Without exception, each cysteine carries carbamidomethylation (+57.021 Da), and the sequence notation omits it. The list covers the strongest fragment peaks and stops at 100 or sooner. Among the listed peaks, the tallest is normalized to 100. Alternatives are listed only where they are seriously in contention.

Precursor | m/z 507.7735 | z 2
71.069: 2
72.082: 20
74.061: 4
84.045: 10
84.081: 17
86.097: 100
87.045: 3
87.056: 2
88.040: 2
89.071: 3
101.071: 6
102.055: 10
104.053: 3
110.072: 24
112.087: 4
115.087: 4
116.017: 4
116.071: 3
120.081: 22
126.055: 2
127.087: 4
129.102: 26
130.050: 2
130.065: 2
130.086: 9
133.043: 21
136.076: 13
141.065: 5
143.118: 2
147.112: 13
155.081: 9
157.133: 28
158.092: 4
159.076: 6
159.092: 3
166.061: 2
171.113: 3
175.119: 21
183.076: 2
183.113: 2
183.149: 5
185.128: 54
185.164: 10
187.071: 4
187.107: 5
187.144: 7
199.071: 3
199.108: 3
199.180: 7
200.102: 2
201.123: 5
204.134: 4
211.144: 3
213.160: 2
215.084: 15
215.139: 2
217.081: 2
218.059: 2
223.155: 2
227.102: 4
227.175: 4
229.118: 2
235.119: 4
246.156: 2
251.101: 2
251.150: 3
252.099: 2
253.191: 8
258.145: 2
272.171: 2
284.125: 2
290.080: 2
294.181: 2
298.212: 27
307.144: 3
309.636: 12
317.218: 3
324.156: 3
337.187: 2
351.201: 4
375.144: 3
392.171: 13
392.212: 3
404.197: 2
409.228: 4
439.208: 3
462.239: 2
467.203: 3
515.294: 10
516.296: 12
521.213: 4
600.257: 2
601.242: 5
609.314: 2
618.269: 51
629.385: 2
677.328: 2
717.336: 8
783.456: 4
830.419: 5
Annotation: 72.082: V immonium | 84.045: E-H2O immonium | 86.097: L/I immonium | 102.055: E immonium | 112.087: R-NH3 immonium | 133.043: C(cam) immonium | 157.133: a2 | 158.092: y1-NH3 | 159.076: int EG-CO | 175.119: y1 | 185.128: b2 | 185.164: int LV-CO | 187.071: int EG | 199.108: int PE-CO | 199.180: int LL-CO | 213.160: int LV | 218.059: int GC | 227.102: int PE | 227.175: int LL | 284.125: int PEG | 298.212: b3 | 309.636: y5^2 | 375.144: y3-NH3 | 392.171: y3 | 521.213: y4 | 600.257: y5-H2O | 601.242: y5-NH3 | 618.269: y5 | 717.336: y6 | 830.419: y7
Shortlist:
  ALLVPEGCR	confident, 99%
Mods: only the fixed ones; Molecular formula: C43H75N13O13S; Calculated monoisotopic mass: 1013.5328 Da; Explained intensity: 56%; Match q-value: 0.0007; Protein match: Amyloid beta precursor like protein 1 (APLP1, P51693); Location: 149-157; Protein's organism: Homo sapiens; Neutral mass: 1013.532 Da; Peptide ends: one end was not made by the enzyme

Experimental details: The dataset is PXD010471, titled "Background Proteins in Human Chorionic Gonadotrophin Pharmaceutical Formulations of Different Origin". Species of origin: Homo sapiens. The study surveys proteins other than human chorionic gonadotrophin in commercial hCG pharmaceutical formulations. Several batches of urine-derived products and one recombinant product were digested and analysed by shotgun proteomics to identify contaminating urinary proteins. Proteolysis was carried out with trypsin. Recorded with HCD fragmentation (instrument: Q Exactive).